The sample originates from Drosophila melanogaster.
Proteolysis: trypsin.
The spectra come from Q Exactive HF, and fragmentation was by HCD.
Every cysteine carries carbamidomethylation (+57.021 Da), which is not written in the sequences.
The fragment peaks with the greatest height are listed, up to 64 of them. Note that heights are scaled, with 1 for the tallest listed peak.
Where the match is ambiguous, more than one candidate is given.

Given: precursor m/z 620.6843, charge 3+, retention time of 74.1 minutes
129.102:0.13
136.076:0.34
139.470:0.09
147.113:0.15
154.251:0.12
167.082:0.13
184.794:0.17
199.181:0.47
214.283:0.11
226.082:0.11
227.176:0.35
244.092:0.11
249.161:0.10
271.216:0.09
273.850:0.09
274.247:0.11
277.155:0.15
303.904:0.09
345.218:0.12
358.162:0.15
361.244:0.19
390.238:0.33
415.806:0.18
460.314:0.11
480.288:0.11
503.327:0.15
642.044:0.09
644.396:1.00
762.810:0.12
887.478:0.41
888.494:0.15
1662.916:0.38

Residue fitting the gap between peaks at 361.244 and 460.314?
Peak-to-peak difference 99.070; matches valine (V), residue mass 99.068.

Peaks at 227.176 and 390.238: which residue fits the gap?
The observed gap, 163.062, agrees with the residue mass of tyrosine (Y), 163.063.

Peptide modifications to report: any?
The answer is no.

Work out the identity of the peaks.
y1+ = 147.11 | y3+ = 361.24 | y4+ = 460.31 | y6+ = 644.40 | y8+ = 887.48 | b2+ = 227.18 | b3+ = 390.24 | b4+ = 503.33 | y1-H2O+ = 129.10 | a2+ = 199.18 | internal NE-H2O = 226.08 | internal NE = 244.09 | internal LY-CO = 249.16 | internal LY = 277.16 | internal LDE = 358.16 | immonium Y = 136.08

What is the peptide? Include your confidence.
LLYLLDEINEPSVTLK (confidence 0.99)

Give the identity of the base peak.
m/z 644.396 is assigned as y6+, that is, the last 6 residues (PSVTLK), charge 1+.

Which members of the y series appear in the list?
y1, y3, y4, y6 and y8.

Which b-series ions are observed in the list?
b2, b3 and b4.

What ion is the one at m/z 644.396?
m/z 644.396 is assigned as y6+, that is, the last 6 residues (PSVTLK), charge 1+.